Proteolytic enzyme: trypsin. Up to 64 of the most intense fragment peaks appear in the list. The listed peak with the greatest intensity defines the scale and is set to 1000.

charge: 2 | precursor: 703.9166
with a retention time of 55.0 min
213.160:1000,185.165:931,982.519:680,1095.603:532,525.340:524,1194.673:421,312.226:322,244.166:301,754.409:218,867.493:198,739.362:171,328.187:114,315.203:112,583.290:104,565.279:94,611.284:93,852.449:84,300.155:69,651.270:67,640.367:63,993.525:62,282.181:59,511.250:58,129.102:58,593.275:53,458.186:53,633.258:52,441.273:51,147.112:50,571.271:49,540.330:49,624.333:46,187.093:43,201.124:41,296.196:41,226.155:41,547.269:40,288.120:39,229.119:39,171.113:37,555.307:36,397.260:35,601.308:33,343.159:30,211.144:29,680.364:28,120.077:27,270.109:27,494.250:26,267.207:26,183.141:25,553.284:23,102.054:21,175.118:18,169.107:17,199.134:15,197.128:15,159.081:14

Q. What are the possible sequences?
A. VIVIDINDPLAPK
Posterior probability: 0.99

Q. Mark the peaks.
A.
129.102,y1-H2O
147.112,y1
185.165,a2
201.124,internal-ID-CO
211.144,internal-PL
213.160,b2
226.155,y2-H2O
229.119,internal-ID
244.166,y2
282.181,internal-PLA
312.226,b3
315.203,y3
328.187,internal-VID
343.159,internal-DIN
441.273,internal-IVID
458.186,internal-DIND
525.340,y5
640.367,y6
754.409,y7
867.493,y8
982.519,y9
1095.603,y10
1194.673,y11

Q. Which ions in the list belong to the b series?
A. b2 and b3.